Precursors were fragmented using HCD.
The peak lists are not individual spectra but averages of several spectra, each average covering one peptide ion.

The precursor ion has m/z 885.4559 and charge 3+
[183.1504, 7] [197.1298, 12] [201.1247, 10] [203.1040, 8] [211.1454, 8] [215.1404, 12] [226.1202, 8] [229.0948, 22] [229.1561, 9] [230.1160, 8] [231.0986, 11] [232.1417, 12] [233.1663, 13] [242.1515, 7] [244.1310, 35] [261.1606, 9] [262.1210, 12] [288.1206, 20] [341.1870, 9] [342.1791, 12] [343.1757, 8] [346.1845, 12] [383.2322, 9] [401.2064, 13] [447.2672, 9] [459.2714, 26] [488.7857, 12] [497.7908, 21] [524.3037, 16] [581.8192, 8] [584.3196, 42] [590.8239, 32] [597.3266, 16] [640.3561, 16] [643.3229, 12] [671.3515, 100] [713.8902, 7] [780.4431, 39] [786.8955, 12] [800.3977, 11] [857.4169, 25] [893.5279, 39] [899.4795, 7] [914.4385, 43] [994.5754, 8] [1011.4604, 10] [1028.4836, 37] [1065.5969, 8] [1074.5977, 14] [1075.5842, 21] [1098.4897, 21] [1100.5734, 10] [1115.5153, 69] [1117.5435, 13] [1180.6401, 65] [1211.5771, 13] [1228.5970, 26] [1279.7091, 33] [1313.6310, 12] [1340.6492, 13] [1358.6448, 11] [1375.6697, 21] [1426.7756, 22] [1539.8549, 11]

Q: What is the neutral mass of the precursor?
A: Computed: 2653.346 Da. Method: (m/z − 1.00728) × 3.

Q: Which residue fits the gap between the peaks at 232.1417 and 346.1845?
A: The spacing of 114.0428 matches asparagine (N), whose residue mass is 114.0429.

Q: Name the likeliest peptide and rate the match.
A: RADQLPVLTADVFLSNGGEPDLNGR
Chance of being right: 0.99

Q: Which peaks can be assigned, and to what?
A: y2 = 232.1417; y3 = 346.1845; y4 = 459.2714; y6 = 671.3515; y7 = 800.3977; y8 = 857.4169; y9 = 914.4385; y10 = 1028.4836; y11 = 1115.5153; y12 = 1228.5970; y13 = 1375.6697; b3 = 343.1757; b5 = 584.3196; b6^2+ = 341.1870; b7 = 780.4431; b8 = 893.5279; b8^2+ = 447.2672; b9 = 994.5754; b9^2+ = 497.7908; b11 = 1180.6401; b11^2+ = 590.8239; b12 = 1279.7091; b12^2+ = 640.3561; b13 = 1426.7756; b13^2+ = 713.8902; b14 = 1539.8549; b17^2+ = 899.4795; y10-NH3 = 1011.4604; y11-NH3 = 1098.4897; y12-NH3 = 1211.5771; y13-NH3 = 1358.6448; b9-H2O^2+ = 488.7857; b10-H2O^2+ = 524.3037; b11-H2O^2+ = 581.8192; internal LP-CO = 183.1504; internal PV = 197.1298; internal LS = 201.1247; internal LP = 211.1454; internal LT = 215.1404; internal NGG = 229.0948; internal FL-CO = 233.1663; internal QL = 242.1515; internal FL = 261.1606; internal TAD = 288.1206; internal LTAD = 401.2064; internal PVLTAD = 597.3266

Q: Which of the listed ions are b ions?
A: b3, b5, b6, b7, b8, b9, b11, b12, b13, b14 and b17.

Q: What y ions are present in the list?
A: y2, y3, y4, y6, y7, y8, y9, y10, y11, y12 and y13.

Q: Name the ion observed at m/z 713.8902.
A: The peak at m/z 713.8902 is b13^2+: the first 13 residues (RADQLPVLTADVF), charge 2+.